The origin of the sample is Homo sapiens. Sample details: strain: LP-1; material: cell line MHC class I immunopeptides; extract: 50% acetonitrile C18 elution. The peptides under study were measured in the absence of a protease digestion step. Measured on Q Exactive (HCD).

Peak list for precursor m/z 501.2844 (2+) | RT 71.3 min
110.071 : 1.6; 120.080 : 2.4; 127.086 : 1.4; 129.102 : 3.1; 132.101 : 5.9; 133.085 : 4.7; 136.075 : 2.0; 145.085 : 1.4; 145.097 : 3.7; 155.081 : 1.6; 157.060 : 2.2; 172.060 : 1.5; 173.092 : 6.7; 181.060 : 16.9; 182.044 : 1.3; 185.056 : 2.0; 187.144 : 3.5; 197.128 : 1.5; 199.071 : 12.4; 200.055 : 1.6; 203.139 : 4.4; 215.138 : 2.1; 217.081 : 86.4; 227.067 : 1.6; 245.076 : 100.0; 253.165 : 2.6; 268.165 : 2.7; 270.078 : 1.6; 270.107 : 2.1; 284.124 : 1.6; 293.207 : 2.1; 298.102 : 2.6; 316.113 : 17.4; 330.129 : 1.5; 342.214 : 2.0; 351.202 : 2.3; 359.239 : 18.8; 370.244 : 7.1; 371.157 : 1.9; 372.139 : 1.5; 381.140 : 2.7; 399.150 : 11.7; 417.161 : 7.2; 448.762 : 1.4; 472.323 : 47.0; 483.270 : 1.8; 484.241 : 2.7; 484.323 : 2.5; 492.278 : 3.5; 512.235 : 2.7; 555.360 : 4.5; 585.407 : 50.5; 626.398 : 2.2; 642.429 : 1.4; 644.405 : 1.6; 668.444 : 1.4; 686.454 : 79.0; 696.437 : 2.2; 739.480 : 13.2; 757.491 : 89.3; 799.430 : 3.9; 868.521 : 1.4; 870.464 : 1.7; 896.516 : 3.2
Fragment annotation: 245.08 = b2 | 757.49 = y7 | 217.08 = a2 | 686.45 = y6 | 585.41 = y5 | 472.32 = y4 | 359.24 = y3 | 316.11 = b3 | 739.48 = y7-H2O | 399.15 = b4-H2O | 417.16 = b4 | 370.24 = y7-H2O^2 | 173.09 = int AT | 132.10 = y1 | 203.14 = y2 | 799.43 = b7 | 145.10 = int AT-CO | 492.28 = prec-H2O^2 | 187.14 = int TL-CO | 512.24 = b5-H2O | 298.10 = b3-H2O | 484.32 = int TLLR | 293.21 = y5^2 | 215.14 = int TL | 342.21 = y3-NH3 | 870.46 = b8 | 227.07 = b2-H2O | 155.08 = int AT-H2O | 197.13 = int TL-H2O | 868.52 = y8-H2O | 668.44 = y6-H2O
Proposed peptide: DEATLLRAL
Assignment confidence: 0.99
Next best: none
PTMs: none | Molecular formula: C43H76N12O15 | Precursor error: -1.1 ppm | Precursor neutral mass: 1000.554 Da